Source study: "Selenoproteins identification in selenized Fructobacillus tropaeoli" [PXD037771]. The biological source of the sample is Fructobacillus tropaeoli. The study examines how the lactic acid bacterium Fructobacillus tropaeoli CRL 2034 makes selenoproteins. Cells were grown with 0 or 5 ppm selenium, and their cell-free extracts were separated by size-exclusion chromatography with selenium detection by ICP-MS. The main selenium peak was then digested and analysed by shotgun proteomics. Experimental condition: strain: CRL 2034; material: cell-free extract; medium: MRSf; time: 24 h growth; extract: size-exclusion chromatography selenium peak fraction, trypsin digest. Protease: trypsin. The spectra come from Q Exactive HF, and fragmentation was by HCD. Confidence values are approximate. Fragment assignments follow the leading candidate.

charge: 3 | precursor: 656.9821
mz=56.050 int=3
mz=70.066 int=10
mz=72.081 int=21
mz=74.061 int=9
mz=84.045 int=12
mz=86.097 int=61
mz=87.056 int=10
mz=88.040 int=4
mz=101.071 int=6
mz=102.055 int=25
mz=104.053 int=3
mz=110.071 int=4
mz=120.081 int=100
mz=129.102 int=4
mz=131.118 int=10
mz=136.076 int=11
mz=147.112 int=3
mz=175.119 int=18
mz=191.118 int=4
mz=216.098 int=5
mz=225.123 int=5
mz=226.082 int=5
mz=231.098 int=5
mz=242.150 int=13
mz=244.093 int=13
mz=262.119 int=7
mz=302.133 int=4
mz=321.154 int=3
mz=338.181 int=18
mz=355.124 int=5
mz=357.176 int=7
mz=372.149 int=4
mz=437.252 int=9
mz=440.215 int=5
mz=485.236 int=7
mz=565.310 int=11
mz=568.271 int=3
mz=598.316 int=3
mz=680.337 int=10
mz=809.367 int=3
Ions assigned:
y1 175.119
y2 338.181
y3 437.252
y4 565.310
y5 680.337
y6 809.367
b2 242.150
b4 485.236
b5 598.316
y2-NH3 321.154
b2-NH3 225.123
int(NE-CO) 216.098
int(NE-H2O) 226.082
int(TE) 231.098
int(NE) 244.093
int(FN) 262.119
int(TEA) 302.133
int(NEL) 357.176
int(QNE) 372.149
imm. V 72.081
imm. T 74.061
imm. E-H2O 84.045
imm. L/I 86.097
imm. N 87.056
imm. D 88.040
imm. Q 101.071
imm. E 102.055
imm. F 120.081
imm. Y 136.076
Candidate sequences:
#1 LQNELTEAFNEDQVYR	0.99
Precursor mass error: +1.0 ppm | Share of listed intensity explained: 89% | Cleavages seen: 9 of 15 | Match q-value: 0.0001 | Residues the ladder does not order: L1-Q2, N3-E4, T6-N10